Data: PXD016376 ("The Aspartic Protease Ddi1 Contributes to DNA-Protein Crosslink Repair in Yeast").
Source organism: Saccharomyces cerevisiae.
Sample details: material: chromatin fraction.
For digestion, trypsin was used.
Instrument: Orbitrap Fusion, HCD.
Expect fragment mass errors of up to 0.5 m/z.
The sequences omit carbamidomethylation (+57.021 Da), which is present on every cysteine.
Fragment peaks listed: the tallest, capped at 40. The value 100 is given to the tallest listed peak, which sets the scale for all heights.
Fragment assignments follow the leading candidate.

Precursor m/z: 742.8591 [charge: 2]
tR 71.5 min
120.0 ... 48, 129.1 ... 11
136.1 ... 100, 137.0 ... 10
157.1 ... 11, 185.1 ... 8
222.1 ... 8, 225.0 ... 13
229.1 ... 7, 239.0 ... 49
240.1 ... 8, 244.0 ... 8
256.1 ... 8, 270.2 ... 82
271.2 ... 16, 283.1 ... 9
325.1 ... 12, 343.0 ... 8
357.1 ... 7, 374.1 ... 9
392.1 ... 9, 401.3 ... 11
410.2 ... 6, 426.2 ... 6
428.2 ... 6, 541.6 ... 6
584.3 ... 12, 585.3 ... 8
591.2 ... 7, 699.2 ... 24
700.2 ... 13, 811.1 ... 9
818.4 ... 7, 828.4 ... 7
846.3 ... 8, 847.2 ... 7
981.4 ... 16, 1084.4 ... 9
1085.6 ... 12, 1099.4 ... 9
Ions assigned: 120.0 is Imm-F, 129.1 is a2, 136.1 is Imm-Y, 157.1 is b2, 222.1 is y2-NH3, 239.0 is y2, 270.2 is b3, 401.3 is b4, 585.3 is b6, 828.4 is a9, 1084.4 is y10, 1099.4 is b11
Hits:
1. GVLMPSASLQDFYG (confidence 90%)
Molecular formula: C67H101N15O21S
Monoisotopic mass: 1483.7017 Da
Explained intensity: 56%
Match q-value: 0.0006
From protein: Vacuolar import and degradation protein 27 (VID27, P40157)
Location: 769-782
Precursor neutral mass: 1483.704 Da
Order taken from the database: G1-V2, P5-S6, A7-D11, Y13-G14